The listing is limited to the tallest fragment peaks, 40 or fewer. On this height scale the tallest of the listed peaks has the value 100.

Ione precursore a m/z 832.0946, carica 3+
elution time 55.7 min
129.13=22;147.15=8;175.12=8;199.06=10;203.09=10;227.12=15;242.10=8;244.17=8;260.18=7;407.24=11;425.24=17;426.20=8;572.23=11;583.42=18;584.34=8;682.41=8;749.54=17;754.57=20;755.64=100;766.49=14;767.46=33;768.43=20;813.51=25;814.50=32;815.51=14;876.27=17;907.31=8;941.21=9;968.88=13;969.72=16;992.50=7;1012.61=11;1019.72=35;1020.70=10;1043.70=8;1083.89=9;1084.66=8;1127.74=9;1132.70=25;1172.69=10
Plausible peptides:
1. TEPETGEGGEPVAEVDSKVPVLVR [99%]
Mods: none
Formula: C107H176N28O40
Monoisotopic mass: 2493.2599 Da
Matched intensity: 46%
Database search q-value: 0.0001
From protein: Armadillo repeat containing, X-linked 4 (Armcx4, E9PWM3)
Protein positions: 75-98
Protein's organism: Mus musculus
Measured neutral mass: 2493.262 Da
Matched peaks:
mz,ion
175.12,y(1)
203.09,a(2)
244.17,y(4)++
583.42,y(5)
584.34,y(5) isotope
682.41,y(6)
754.57,y(14)++
755.64,y(22)+++
876.27,y(17)++
907.31,b(18)++
968.88,y(19)++
1012.61,y(9)
1019.72,y(20)++
1083.89,y(21)++
1132.70,y(22)++

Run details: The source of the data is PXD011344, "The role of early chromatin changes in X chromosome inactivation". Material from Mus musculus was analysed. Experimental condition: strain: TX1072 female embryonic stem cell line or derived clone; material: embryonic stem cell nuclear extract; extract: anti-FLAG immunoprecipitation, on-bead digest. The protease used was trypsin. Measured on Orbitrap Fusion (HCD). MS2 resolution: low (0.5 m/z tolerance).